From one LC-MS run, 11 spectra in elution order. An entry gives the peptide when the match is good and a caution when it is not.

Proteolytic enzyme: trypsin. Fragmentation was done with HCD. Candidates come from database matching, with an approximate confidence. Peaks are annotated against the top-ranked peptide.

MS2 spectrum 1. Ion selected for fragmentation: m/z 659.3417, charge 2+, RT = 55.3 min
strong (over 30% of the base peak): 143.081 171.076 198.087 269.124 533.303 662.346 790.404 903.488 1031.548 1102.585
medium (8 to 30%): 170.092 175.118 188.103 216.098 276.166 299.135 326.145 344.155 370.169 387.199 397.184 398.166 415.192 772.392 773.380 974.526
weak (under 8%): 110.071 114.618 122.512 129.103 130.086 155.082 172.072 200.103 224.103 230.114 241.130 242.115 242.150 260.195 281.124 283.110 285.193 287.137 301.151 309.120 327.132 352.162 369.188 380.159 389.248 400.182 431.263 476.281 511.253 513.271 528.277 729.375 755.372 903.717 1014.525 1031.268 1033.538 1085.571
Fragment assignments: 175.12 [y1 +R], 276.17 [y2 +T], 389.25 [y3 +I], 476.28 [y4 +S], 533.30 [y5 +G], 662.35 [y6 +E], 790.40 [y7 +Q], 903.49 [y8 +I], 974.53 [y9 +A], 1031.55 [y10 +G], 1102.59 [y11 +A], 216.10 [b2 +(cam)-GT], 287.14 [b3 +A], 344.16 [b4 +G], 415.19 [b5 +A], 528.28 [b6 +I], 772.39 [y7-H2O], 773.38 [y7-NH3], 1014.53 [y10-NH3], 198.09 [b2-H2O], 269.12 [b3-H2O], 326.15 [b4-H2O], 397.18 [b5-H2O], 188.10 [a2], 387.20 [a5], 200.10 [int(AGA)], 230.11 [int(TAG)], 242.15 [int(IQ)], 301.15 [int(TAGA)]
Peptide candidates:
1. (cam)-GTAGAIQEGSITR (confidence 30%)
2. something unlisted (confidence 70%)

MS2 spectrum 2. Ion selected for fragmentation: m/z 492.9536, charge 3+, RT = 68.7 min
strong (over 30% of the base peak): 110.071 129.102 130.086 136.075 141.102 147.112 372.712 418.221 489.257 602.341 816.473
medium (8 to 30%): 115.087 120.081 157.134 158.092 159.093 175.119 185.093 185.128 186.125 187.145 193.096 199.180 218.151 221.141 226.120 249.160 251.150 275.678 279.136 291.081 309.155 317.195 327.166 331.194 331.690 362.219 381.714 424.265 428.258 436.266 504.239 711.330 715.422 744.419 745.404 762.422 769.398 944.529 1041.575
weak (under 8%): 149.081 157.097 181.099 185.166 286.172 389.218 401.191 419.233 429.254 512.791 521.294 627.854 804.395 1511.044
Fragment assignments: 175.12 [y1 +R], 418.22 [y3 +GW], 489.26 [y4 +A], 602.34 [y5 +I], 715.42 [y6 +I], 816.47 [y7 +T], 944.53 [y8 +Q], 1041.58 [y9 +P], 521.29 [y9++], 186.13 [b1 +(cam)-K], 436.27 [b3 +IH], 331.19 [b5++ +PQ], 762.42 [b6 +T], 381.71 [b6++], 158.09 [y1-NH3], 401.19 [y3-NH3], 512.79 [y9-NH3++], 141.10 [b2-H2O++], 419.23 [b3-NH3], 744.42 [b6-H2O], 745.40 [b6-NH3], 372.71 [b6-H2O++], 429.25 [b7-H2O++], 157.13 [int(IA-CO)], 185.13 [int(IA)], 226.12 [int(PQ)], 251.15 [int(IH)], 309.16 [int(PQT-H2O)], 327.17 [int(PQT)], 110.07 [imm H], 159.09 [imm W]
Peptide candidates:
1. (cam)-KIHPQTIIAGWR (confidence 35%)
2. KIH(cam)PQTIIAGWR (confidence 35%)
3. something unlisted (confidence 30%)

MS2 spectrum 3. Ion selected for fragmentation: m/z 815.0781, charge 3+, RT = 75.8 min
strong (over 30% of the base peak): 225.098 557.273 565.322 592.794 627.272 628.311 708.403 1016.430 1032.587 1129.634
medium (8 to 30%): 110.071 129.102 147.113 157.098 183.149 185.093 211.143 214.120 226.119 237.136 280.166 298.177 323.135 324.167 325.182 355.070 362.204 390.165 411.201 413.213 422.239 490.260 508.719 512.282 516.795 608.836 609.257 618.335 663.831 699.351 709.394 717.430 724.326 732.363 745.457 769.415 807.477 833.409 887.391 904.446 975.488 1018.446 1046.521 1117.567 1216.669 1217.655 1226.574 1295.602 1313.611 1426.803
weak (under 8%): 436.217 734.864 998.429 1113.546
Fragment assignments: 147.11 [y1 +K], 413.21 [y3 +HE], 512.28 [y4 +V], 708.40 [y6 +PV], 807.48 [y7 +V], 1032.59 [y9 +PQ], 516.80 [y9++], 1129.63 [y10 +P], 565.32 [y10++], 1216.67 [y11 +S], 608.84 [y11++], 1426.80 [y13 +PI], 225.10 [b2 +SH], 324.17 [b3 +V], 411.20 [b4 +S], 627.27 [b6 +SE], 724.33 [b7 +P], 887.39 [b8 +Y], 1016.43 [b9 +E], 508.72 [b9++], 1226.57 [b11 +PI], 1313.61 [b12 +S], 129.10 [y1-H2O], 769.42 [y14-H2O++], 609.26 [b6-H2O], 998.43 [b9-H2O], 1295.60 [b12-H2O], 157.10 [int(SP-CO)], 183.15 [int(PI-CO)], 185.09 [int(SP)], 211.14 [int(PI)], 226.12 [int(PQ)], 237.14 [int(HV)], 280.17 [int(PIS-H2O)], 298.18 [int(PIS)], 390.17 [int(EPY)], 422.24 [int(PPQV)], 110.07 [imm H]
Peptide candidates:
1. SHVSSEPYEPISPPQVPVVHEK selected as M+1 (confidence 90%)
Modifications: none | Chemical formula: C110H168N28O35 | Backbone bonds with an ion: 15 of 21 | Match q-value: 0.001 | Order taken from the database: S1-H2, S5-E6, P10-I11, P14-Q15, P17-V18, H20-E21

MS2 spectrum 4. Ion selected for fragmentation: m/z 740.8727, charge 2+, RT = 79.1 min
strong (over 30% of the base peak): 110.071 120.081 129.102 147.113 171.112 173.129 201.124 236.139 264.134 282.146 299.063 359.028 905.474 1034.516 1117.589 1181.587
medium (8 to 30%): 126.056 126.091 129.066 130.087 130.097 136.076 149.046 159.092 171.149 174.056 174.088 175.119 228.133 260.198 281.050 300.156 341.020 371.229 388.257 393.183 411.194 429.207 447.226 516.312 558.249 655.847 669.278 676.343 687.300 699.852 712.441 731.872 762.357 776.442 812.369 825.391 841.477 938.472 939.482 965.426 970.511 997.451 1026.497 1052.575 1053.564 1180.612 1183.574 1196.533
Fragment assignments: 147.11 [y1 +K], 260.20 [y2 +I], 388.26 [y3 +Q], 516.31 [y4 +Q], 776.44 [y6 +M(ox)I], 905.47 [y7 +E], 1034.52 [y8 +E], 1181.59 [y9 +F], 300.16 [b2 +(ac)-EK], 447.23 [b3 +F], 965.43 [b7], 129.10 [y1-H2O], 130.09 [y1-NH3], 371.23 [y3-NH3], 841.48 [y7-CH4SO], 1117.59 [y9-CH4SO], 282.15 [b2-H2O], 429.21 [b3-H2O], 558.25 [b4-H2O], 687.30 [b5-H2O], 731.87 [p-H2O++], 120.08 [imm F]
Peptide candidates:
1. (ac)-EKFEEM(ox)IQQIK (confidence 85%)
2. something unlisted (confidence 15%)
Modifications: acetylation on the N-terminus and oxidation on M6 | Chemical formula: C65H105N15O22S | Backbone bonds with an ion: 8 of 10 | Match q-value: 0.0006 | Order taken from the database: E1-K2, M6-I7

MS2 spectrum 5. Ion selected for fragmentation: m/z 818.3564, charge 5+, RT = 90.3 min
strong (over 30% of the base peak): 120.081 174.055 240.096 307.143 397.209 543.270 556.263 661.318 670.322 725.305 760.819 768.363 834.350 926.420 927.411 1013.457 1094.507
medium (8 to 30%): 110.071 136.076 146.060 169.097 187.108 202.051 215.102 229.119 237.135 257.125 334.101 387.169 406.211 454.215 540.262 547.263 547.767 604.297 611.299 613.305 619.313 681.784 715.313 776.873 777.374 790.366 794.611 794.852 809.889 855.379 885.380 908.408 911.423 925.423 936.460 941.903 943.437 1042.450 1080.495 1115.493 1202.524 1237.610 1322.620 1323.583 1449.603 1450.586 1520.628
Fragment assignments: 257.13 [b2 +QQ], 943.44 [b8], 556.26 [b10++ +PA], 670.32 [b12++ +LD], 777.37 [b14++ +VD], 1042.45 [y8-CH4SO], 240.10 [b2-NH3], 387.17 [b3-NH3], 855.38 [b7-NH3], 925.42 [b8-H2O], 926.42 [b8-NH3], 1094.51 [b10-NH3], 547.26 [b10-H2O++], 547.77 [b10-NH3++], 604.30 [b11-NH3++], 1322.62 [b12-NH3], 661.32 [b12-H2O++], 768.36 [b14-H2O++], 397.21 [int(PALD)], 611.30 [int(PALDVD)], 110.07 [imm H], 120.08 [imm F]
Peptide candidates:
1. QQFPFHSAPALDVDWQNNMTFASC(cam)STDM(ox)C(cam)IHVC(cam)R selected as M+1 (confidence 40%)
2. QQFPFHSAPALDVDWQNNM(ox)TFASC(cam)STDMC(cam)IHVC(cam)R selected as M+1 (confidence 15%)
3. something unlisted (confidence 45%)

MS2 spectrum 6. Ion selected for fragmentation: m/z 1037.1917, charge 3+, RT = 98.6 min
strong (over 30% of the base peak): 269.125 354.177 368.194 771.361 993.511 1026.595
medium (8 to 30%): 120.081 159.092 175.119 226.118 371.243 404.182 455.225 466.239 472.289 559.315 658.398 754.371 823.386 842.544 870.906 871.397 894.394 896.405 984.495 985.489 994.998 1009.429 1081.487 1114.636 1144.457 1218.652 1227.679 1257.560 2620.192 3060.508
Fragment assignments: 175.12 [y1 +R], 371.24 [y3 +PV], 472.29 [y4 +T], 559.32 [y5 +S], 658.40 [y6 +V], 1026.60 [y10], 1227.68 [y12 +NS], 993.51 [y19++], 269.13 [b2 +(+26)-NQ], 368.19 [b3 +V], 455.23 [b4 +S], 771.36 [b7 +SQT], 226.12 [int(PQ)], 354.18 [int(PQQ)], 120.08 [imm F]
Peptide candidates:
1. (+26)-NQVSSQTPQQPPTSTFQNSPSALVSTPVR (confidence 40%)
2. something unlisted (confidence 60%)

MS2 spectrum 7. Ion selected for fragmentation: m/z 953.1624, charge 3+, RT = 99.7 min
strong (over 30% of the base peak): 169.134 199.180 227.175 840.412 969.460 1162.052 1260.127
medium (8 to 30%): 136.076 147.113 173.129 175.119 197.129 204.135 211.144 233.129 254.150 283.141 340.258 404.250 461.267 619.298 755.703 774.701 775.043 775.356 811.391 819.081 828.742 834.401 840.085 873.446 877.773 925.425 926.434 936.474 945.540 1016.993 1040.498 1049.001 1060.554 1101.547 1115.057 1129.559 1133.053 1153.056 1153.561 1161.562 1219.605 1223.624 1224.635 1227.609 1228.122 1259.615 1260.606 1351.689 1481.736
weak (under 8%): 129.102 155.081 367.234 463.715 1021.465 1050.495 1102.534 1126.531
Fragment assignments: 147.11 [y1 +K], 404.25 [y4 +GSI], 945.54 [y8], 1060.55 [y9 +D], 1223.62 [y10 +Y], 1351.69 [y11 +Q], 1049.00 [y18++], 1133.05 [y20++ +PA], 1161.56 [y21++ +G], 1259.62 [y23++ +PV], 840.09 [y23+++], 877.77 [y24+++ +L], 227.18 [b2 +LI], 340.26 [b3 +L], 1227.61 [b22++], 129.10 [y1-H2O], 926.43 [y15-NH3++], 1016.99 [y18-CH4SO++], 1040.50 [y18-NH3++], 1129.56 [y21-CH4SO++], 1153.06 [y21-NH3++], 199.18 [a2], 254.15 [int(PVG)], 283.14 [int(GPAG)], 367.23 [int(LPVG)], 136.08 [imm Y], 840.41 [y23+++ isotope], 1153.56 [y21-NH3++ isotope], 1224.64 [y10 isotope], 1260.13 [y23++ isotope]
Peptide candidates:
1. LILPVGPAGGNQM(ox)LEQYDK(cam)LQDGSIK (confidence 25%)
2. LILPVGPAGGNQM(ox)LEQYDKLQD(cam)GSIK (confidence 10%)
3. something unlisted (confidence 65%)

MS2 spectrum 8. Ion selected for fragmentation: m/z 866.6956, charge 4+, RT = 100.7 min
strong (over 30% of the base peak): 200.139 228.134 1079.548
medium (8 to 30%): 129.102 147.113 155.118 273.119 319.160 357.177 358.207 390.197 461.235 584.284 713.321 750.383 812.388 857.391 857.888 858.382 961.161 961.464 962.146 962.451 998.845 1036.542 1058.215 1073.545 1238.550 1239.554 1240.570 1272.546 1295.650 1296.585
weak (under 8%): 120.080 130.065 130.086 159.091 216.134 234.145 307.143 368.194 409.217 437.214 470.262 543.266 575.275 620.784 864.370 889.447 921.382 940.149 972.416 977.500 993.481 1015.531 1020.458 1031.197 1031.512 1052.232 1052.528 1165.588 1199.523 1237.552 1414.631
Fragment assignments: 147.11 [y1 +K], 234.15 [y2 +S], 961.16 [y26+++], 998.85 [y27+++ +L], 1036.54 [y28+++ +I], 1079.55 [y29+++ +E], 228.13 [b2 +(cam)-GI], 357.18 [b3 +E], 470.26 [b4 +I], 129.10 [y1-H2O], 130.09 [y1-NH3], 216.13 [y2-H2O], 1031.51 [y19-NH3++], 200.14 [a2], 273.12 [int(NSA)]
Peptide candidates:
1. (cam)-GIEILTDM(ox)SRPVELSDRETLLNSATTSLNSK (confidence 35%)
2. something unlisted (confidence 65%)

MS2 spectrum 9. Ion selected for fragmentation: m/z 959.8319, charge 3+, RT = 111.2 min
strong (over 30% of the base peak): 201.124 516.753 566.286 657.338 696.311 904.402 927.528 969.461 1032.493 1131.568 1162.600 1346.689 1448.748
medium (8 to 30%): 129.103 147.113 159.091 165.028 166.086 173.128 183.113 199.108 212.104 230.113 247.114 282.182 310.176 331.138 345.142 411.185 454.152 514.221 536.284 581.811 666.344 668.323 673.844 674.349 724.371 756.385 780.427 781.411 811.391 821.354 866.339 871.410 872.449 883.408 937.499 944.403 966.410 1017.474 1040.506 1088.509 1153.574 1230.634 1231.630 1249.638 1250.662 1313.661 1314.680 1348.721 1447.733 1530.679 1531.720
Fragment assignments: 147.11 [y1 +K], 780.43 [y7], 1162.60 [y11], 581.81 [y11++], 1249.64 [y12 +S], 1346.69 [y13 +P], 673.84 [y13++], 1447.73 [y14 +T], 724.37 [y14++], 536.28 [b5], 696.31 [b6 +C(cam)], 1032.49 [b10], 516.75 [b10++], 1131.57 [b11 +V], 566.29 [b11++], 1230.63 [b12 +V], 666.34 [b13++ +T], 129.10 [y1-H2O], 201.12 [y2-NH3], 1231.63 [y12-H2O], 1313.66 [b13-H2O], 657.34 [b13-H2O++], 668.32 [a6], 199.11 [int(TP)], 411.19 [int(PSPE)], 674.35 [y13++ isotope], 1448.75 [y14 isotope]
Peptide candidates:
1. VDALHC(cam)PPAAVVTVTPSPEGVFSSLQAK (confidence 90%)
Modifications: carbamidomethylation on C6 | Chemical formula: C128H205N33O40S | Backbone bonds with an ion: 12 of 27 | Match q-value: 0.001 | Order taken from the database: V1-H5, P7-A10, P18-V21, F22-A27

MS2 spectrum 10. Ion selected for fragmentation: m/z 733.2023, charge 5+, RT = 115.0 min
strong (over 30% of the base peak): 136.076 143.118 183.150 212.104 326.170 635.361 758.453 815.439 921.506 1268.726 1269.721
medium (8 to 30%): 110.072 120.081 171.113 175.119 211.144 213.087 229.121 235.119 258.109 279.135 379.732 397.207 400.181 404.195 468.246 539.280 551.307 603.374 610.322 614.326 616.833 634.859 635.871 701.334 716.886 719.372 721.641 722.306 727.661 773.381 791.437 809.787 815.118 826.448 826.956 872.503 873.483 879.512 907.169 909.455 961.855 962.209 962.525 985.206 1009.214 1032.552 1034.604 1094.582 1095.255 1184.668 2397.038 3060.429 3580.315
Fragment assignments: 175.12 [y1 +R], 758.45 [y6], 379.73 [y6++], 921.51 [y7 +Y], 1034.60 [y8 +L], 1268.73 [y10 +PH], 634.86 [y10++], 815.44 [y13++ +PTY], 614.33 [y15+++ +PN], 815.12 [y20+++], 907.17 [y22+++ +YL], 985.21 [y24+++ +AY], 1032.55 [y26+++ +AA], 1094.58 [y28+++ +DA], 171.11 [b2 +GI], 1269.72 [y21-H2O++], 143.12 [a2], 183.15 [int(IP-CO)], 211.14 [int(IP)], 212.10 [int(PN)], 229.12 [int(LD)], 235.12 [int(PH)], 258.11 [int(DAA)], 326.17 [int(PLD)], 397.21 [int(PLDA)], 468.25 [int(PLDAA)], 539.28 [int(PLDAAA)], 603.37 [int(PR(me2)HLA)], 110.07 [imm H], 136.08 [imm Y], 635.36 [y10++ isotope]
Peptide candidates:
1. GIPLDAAAAYYLPR(me2)HLAPNPTYPHLYPPYLIR (confidence 30%)
2. something unlisted (confidence 70%)

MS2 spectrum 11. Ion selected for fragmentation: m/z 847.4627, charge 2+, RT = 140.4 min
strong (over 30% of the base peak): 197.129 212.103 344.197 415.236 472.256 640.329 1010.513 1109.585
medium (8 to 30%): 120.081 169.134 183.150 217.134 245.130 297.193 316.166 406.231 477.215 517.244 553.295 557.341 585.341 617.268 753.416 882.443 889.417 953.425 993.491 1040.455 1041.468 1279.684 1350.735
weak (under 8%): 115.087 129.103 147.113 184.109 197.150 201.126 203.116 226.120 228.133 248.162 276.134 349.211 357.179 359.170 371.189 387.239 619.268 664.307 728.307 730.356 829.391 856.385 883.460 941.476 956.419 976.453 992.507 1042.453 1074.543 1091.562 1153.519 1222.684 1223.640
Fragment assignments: 147.11 [y1 +K], 248.16 [y2 +T], 349.21 [y3 +T], 406.23 [y4 +G], 553.30 [y5 +F], 640.33 [y6 +S], 753.42 [y7 +I], 882.44 [y8 +E], 1010.51 [y9 +Q], 1109.59 [y10 +V], 1222.68 [y11 +L], 1279.68 [y12 +G], 1350.74 [y13 +A], 197.13 [b2 +(+26)-LG], 344.20 [b3 +F], 415.24 [b4 +A], 472.26 [b5 +G], 585.34 [b6 +L], 129.10 [y1-H2O], 992.51 [y9-H2O], 993.49 [y9-NH3], 1091.56 [y10-H2O], 169.13 [a2], 387.24 [a4], 228.13 [int(VQ)], 276.13 [int(GFA)], 357.18 [int(VQE)], 120.08 [imm F]
Peptide candidates:
1. (+26)-LGFAGLVQEISFGTTK (confidence 90%)
Modifications: an acetaldehyde adduct on the N-terminus | Backbone bonds with an ion: 14 of 15 | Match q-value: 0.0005 | Order taken from the database: L1-G2